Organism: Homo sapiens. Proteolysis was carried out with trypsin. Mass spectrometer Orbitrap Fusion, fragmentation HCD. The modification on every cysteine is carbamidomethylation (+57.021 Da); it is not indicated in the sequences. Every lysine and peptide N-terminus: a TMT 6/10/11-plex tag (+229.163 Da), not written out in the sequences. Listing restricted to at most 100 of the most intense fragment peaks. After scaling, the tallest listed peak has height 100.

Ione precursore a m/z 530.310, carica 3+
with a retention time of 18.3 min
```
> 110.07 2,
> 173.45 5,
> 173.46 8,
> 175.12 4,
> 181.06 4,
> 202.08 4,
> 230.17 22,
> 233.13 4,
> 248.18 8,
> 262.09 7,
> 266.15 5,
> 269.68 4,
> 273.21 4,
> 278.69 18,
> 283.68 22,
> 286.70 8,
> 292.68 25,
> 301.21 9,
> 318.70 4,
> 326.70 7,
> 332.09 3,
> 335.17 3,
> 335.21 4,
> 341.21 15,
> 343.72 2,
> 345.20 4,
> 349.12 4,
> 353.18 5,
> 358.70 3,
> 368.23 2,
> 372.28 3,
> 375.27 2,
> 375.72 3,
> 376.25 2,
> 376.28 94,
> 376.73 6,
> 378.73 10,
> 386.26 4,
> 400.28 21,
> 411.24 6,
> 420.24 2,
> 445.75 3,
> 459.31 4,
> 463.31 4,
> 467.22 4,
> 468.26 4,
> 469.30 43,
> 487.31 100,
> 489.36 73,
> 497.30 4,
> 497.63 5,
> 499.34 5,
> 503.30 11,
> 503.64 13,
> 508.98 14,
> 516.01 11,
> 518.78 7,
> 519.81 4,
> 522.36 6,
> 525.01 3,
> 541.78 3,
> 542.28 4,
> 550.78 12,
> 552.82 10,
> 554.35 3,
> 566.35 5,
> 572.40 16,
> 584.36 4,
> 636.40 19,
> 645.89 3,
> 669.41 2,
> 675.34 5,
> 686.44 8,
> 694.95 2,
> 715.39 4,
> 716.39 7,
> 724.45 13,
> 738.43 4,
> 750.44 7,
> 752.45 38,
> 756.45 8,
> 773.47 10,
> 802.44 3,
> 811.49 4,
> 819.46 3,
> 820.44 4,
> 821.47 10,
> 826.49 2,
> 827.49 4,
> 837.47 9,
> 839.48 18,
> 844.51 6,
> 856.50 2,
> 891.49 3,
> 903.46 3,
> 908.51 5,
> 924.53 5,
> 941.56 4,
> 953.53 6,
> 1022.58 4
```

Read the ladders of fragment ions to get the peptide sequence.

The precursor has m/z 530.310 and charge 3+, which gives a neutral mass of 1587.908 Da.

y ladder from the C-terminus, baseline water + proton = 19.018:
y1 376.28: +357.26 = K(+229.16)
y2 489.36: +113.08 = L/I
y3 636.40: +147.04 = M(+15.99)
y4 750.44: +114.04 = N
y5 837.47: +87.03 = S
y6 908.51: +71.04 = A
Final y -> MH+: 680.41 = residues left unassigned

b series read N-terminus first; origin at a proton (1.007):
b1 301.21: +300.20 = A with the terminal +229.16
b2 400.28: +99.07 = V
b3 487.31: +87.03 = S
b4 584.36: +97.05 = P
b6 752.45: +168.09 = perhaps A + P (order unknown)
b7 839.48: +87.03 = S
b8 953.53: +114.05 = N
Gap from the last b ion to MH+ - H2O: 617.37 = residues left unassigned

From b 584.36, y 908.51 and the neutral mass: 97.05 = P

Match = AVSPPASNM(ox)LK, mass (calc.) = 1587.906 Da. The masses do not tell L from I, so that choice is not read from the ladders.

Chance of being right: 99%
Marked peaks: 202.08 = SN internal | 230.17 = whole tag | 262.09 = NM(ox) internal | 266.15 = PPA internal | 273.21 = a1 | 286.70 = y3-CH4SO^2 | 301.21 = b1 | 318.70 = y3^2 | 343.72 = y4-CH4SO^2 | 349.12 = SNM(ox) internal | 353.18 = SPPA internal | 372.28 = a2 | 375.72 = y4^2 | 376.28 = y1 | 400.28 = b2 | 445.75 = y6-H2O^2 | 459.31 = a3 | 467.22 = PPASN internal | 469.30 = b3-H2O | 487.31 = b3 | 489.36 = y2 | 508.98 = precursor-CH4SO^3 | 566.35 = b4-H2O | 572.40 = y3-CH4SO | 584.36 = b4 | 636.40 = y3 | 686.44 = y4-CH4SO | 724.45 = a6 | 750.44 = y4 | 752.45 = b6 | 773.47 = y5-CH4SO | 811.49 = a7 | 819.46 = y5-H2O | 820.44 = y5-NH3 | 821.47 = b7-H2O | 837.47 = y5 | 839.48 = b7 | 844.51 = y6-CH4SO | 891.49 = y6-NH3 | 908.51 = y6 | 941.56 = y7-CH4SO | 953.53 = b8